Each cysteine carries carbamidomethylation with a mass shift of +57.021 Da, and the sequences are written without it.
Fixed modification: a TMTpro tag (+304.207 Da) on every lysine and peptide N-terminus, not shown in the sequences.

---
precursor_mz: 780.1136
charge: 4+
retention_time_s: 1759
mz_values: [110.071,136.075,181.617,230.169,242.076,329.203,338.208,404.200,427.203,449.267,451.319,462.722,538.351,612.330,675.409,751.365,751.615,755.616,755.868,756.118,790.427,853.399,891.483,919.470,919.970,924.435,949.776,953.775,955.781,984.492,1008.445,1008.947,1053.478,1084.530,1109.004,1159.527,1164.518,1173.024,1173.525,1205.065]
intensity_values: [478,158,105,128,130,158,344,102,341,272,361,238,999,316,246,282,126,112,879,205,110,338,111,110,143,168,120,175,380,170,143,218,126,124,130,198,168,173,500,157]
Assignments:
| m/z | ion |
|---|---|
| 451.319 | y1+ +K |
| 538.351 | y2+ +S |
| 675.409 | y3+ +H |
| 338.208 | y3++ |
| 891.483 | y5+ +SE |
| 790.427 | y10++ |
| 919.470 | y12++ +EE |
| 449.267 | b2+ +GS |
| 612.330 | b3+ +Y |
| 329.203 | y3-H2O++ |
| 853.399 | b6-H3PO4+ |
| 924.435 | b7-H3PO4+ |
| 1053.478 | b8-H3PO4+ |
| 1008.445 | b15-H3PO4++ |
| 1173.024 | b18-H3PO4++ |
| 755.616 | p-H3PO4++++ |
| 110.071 | Imm-H |
| 136.075 | Imm-Y |
| 919.970 | y12++ iso1 |
| 1008.947 | b15-H3PO4++ iso1 |
First choice: GSYGS[Phospho]DAEEEEYRQQLSEHSK (99%)
Modifications: phosphorylation on S5; Theoretical neutral mass: 3116.4221 Da; Mass error: +1.0 ppm; Explained intensity: 52%; Bond coverage: 8 of 20; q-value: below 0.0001; Neutral mass: 3116.425 Da

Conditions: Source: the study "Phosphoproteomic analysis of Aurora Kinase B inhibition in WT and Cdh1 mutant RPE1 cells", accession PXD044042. Organism: Homo sapiens. Urea lysis, reduction/alkylation, LysC/trypsin digestion, TMT16 labelling, pooling, Fe-NTA phosphopeptide enrichment, StageTip desalting; hrMS2 on Orbitrap Eclipse (flow-through fractionated by basic reverse phase for RTS-SPS-MS3). Sample details: strain: RPE1; material: cells; tmt mix: wild type and Cdh1 mutant, barasertib and untreated. The enzyme used for digestion was trypsin. The mass spectrometer used was Orbitrap Eclipse, with HCD as the fragmentation method.